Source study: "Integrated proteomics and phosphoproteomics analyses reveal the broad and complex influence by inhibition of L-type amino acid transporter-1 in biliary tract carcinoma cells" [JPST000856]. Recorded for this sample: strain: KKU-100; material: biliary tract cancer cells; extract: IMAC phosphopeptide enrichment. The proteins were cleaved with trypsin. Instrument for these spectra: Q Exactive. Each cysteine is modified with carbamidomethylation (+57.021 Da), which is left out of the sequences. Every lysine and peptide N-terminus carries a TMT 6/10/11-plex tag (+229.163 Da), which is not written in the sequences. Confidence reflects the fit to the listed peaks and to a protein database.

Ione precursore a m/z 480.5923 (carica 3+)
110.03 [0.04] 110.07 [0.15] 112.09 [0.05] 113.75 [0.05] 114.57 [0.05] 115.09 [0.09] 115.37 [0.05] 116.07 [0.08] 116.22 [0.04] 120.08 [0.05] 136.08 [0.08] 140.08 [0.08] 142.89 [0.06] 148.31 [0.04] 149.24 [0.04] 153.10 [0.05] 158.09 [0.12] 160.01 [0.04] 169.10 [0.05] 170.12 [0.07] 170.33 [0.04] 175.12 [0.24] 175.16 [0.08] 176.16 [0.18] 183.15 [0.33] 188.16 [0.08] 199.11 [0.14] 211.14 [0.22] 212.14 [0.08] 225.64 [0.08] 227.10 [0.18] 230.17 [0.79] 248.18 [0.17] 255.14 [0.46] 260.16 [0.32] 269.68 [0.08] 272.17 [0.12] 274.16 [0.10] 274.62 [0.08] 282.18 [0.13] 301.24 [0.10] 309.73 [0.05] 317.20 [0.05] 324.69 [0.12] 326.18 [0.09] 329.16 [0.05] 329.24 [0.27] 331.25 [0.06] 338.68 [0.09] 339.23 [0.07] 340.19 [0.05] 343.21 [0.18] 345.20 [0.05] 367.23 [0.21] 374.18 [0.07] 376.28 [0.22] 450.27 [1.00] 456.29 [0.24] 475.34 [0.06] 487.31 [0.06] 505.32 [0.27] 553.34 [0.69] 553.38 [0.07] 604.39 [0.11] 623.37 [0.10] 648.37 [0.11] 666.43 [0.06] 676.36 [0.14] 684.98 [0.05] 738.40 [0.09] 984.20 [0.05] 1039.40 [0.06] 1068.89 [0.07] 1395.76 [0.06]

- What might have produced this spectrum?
  HT[+79.9663]PELPLAPR [near certain]

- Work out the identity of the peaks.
  175.12,y1
272.17,y2
343.21,y3
456.29,y4
553.34,y5
666.43,y6
367.23,b1
274.62,b2(2+)
158.09,y1-NH3
255.14,y2-NH3
326.18,y3-NH3
450.27,b2-H3PO4
225.64,b2-H3PO4(2+)
274.16,b3-H3PO4(2+)
676.36,b4-H3PO4
338.68,b4-H3PO4(2+)
339.23,a1
169.10,int. AP
183.15,int. LP-CO
199.11,int. PE-CO
211.14,int. LP
227.10,int. PE
282.18,int. PLA
340.19,int. PEL
110.07,immonium H
112.09,immonium R-NH3
230.17,intact tag

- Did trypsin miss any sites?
  Zero missed sites.

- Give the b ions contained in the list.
  b1 and b2.

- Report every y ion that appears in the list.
  y1, y2, y3, y4, y5 and y6.

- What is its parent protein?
  Nuclear receptor corepressor 2 (NCOR2, Q9Y618), residues 1435 to 1444.